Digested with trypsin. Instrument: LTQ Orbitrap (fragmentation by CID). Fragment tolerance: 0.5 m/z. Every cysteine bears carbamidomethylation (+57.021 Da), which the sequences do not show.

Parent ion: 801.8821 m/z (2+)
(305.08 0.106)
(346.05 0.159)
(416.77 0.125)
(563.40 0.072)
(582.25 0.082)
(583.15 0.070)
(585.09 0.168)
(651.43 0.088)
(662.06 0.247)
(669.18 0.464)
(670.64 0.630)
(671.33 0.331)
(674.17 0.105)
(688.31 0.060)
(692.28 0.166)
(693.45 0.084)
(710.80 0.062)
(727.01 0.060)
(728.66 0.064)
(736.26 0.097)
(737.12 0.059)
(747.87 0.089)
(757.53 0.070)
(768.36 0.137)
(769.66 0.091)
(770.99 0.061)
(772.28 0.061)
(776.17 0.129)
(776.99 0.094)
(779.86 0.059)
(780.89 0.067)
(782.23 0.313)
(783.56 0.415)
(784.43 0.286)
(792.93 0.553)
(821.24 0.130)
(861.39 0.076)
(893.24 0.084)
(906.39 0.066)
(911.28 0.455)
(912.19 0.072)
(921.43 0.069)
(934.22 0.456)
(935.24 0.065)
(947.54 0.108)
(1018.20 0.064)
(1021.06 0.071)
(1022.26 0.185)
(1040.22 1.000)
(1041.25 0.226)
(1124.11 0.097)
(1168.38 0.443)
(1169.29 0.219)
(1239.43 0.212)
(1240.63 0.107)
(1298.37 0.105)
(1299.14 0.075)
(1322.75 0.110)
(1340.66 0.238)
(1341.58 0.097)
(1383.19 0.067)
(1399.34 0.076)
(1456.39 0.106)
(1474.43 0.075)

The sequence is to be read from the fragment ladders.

The precursor sits at m/z 801.8821 with charge 2+, so the neutral mass is 1601.750 Da.

y series (read from the C-terminus; start 19.018, water plus a proton):
y? 305.08: +286.06 = an unassigned stretch
y? 582.25: +277.17 = maybe N + Y; order not shown
y? 669.18: +86.93 = S
y? 782.23: +113.05 = L/I
y? 911.28: +129.05 = E
y? 1040.22: +128.94 = E
y? 1168.38: +128.16 = K/Q
y? 1239.43: +71.05 = A
y? 1340.66: +101.23 = T
Spacing between the final y ion and MH+: 262.10 = maybe D + F, or D + M(+15.99), or M + M, or V + Y; order not shown

The b series is read from the N-terminus and starts from a proton (1.007):
b? 692.28: +691.27 = an unassigned stretch
b? 821.24: +128.96 = E
b? 934.22: +112.98 = L/I
b? 1298.37: +364.15 = an unassigned stretch
b? 1399.34: +100.97 = T
b? 1456.39: +57.05 = G
Spacing between the final b ion and MH+ minus water: 128.36 = K/Q

That gives [gap 262.10]TA(K/Q)EELS[gap 277.17]TG(K/Q); these steps do not settle the rest. Mass does not tell L from I, so L stands for either.

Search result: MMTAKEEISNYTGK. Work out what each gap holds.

MM accounts for the 262.10 gap (calc. 262.081).
NY accounts for the 277.17 gap (calc. 277.106).
Peptide mass: 1601.743 Da (calculated).

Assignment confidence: 0.99
Explained peaks: 305.08 y3 +TGK, 582.25 y5 +NY, 669.18 y6 +S, 782.23 y7 +I, 911.28 y8 +E, 1040.22 y9 +E, 1168.38 y10 +K, 1239.43 y11 +A, 1340.66 y12 +T, 670.64 y12 2+, 736.26 y13 2+ +M, 692.28 b6, 821.24 b7 +E, 934.22 b8 +I, 1298.37 b11 +SNY, 1399.34 b12 +T, 1456.39 b13 +G, 728.66 b13 2+, 893.24 y8-H2O, 1022.26 y9-H2O, 346.05 b3-H2O, 674.17 b6-H2O, 792.93 precursor-H2O 2+, 693.45 b6 isotope, 912.19 y8 isotope, 935.24 b8 isotope, 1041.25 y9 isotope, 1169.29 y10 isotope, 1341.58 y12 isotope